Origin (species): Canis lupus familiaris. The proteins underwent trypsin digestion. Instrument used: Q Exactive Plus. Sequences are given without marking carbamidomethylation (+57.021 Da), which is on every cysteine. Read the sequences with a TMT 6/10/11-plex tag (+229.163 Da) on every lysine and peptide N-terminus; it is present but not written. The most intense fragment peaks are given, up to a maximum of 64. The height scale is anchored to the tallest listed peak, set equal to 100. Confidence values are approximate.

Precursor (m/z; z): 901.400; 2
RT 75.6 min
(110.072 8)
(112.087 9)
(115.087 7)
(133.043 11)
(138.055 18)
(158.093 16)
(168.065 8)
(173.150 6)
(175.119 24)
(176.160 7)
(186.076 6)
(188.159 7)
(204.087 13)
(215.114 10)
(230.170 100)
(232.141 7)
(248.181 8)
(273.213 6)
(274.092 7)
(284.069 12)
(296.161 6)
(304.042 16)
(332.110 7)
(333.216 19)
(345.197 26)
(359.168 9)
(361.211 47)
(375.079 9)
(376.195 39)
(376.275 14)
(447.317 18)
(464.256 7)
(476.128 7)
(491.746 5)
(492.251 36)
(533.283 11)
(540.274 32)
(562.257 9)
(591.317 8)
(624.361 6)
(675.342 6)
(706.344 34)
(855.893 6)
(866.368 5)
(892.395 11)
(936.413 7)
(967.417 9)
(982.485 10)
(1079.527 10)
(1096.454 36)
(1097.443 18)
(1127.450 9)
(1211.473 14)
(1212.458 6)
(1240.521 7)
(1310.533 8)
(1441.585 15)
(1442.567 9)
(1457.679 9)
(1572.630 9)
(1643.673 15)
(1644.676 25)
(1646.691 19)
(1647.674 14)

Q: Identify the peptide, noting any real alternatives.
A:
* MMVDCTCLGEGSGR	99%

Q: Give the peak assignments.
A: [(175.119, "y(1)"), (232.141, "y(2)"), (376.195, "y(4)"), (562.257, "y(6)"), (675.342, "y(7)"), (936.413, "y(9)"), (1096.454, "y(10)"), (1211.473, "y(11)"), (1310.533, "y(12)"), (1441.585, "y(13)"), (361.211, "b(1)"), (492.251, "b(2)"), (591.317, "b(3)"), (706.344, "b(4)"), (866.368, "b(5)"), (967.417, "b(6)"), (1127.450, "b(7)"), (1240.521, "b(8)"), (158.093, "y(1)-NH3"), (215.114, "y(2)-NH3"), (359.168, "y(4)-NH3"), (333.216, "a(1)"), (464.256, "a(2)"), (892.395, "p-H2O(2+)"), (112.087, "imm. R-NH3"), (133.043, "imm. C(cam)"), (230.170, "whole tag")]

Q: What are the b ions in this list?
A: b1, b2, b3, b4, b5, b6, b7 and b8.

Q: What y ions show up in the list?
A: y1, y2, y4, y6, y7, y9, y10, y11, y12 and y13.

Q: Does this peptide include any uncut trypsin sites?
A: There are none.

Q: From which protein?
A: Fibronectin (FN1, Q28275), residues 186 to 199 (shared; other genes: 2).